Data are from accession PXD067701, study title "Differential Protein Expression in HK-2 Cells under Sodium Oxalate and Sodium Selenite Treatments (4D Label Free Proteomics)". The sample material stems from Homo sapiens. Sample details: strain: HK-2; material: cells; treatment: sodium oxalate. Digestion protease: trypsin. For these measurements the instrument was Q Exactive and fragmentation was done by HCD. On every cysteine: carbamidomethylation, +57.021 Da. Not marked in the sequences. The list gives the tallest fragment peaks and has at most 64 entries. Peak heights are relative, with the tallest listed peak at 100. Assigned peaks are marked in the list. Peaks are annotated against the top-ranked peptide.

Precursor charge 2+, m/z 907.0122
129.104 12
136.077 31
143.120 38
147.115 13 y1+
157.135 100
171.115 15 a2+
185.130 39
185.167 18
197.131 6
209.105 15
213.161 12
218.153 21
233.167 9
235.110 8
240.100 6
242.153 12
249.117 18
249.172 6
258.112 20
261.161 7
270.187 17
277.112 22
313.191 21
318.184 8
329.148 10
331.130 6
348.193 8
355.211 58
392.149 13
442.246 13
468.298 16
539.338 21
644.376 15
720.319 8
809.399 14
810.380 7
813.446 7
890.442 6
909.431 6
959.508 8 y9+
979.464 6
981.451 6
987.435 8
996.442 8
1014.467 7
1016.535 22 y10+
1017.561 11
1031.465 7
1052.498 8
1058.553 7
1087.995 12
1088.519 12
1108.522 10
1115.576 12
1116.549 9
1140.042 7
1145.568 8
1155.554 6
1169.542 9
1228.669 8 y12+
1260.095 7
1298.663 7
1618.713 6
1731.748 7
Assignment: TPVTWLVGPFAPGITEK, probability 0.40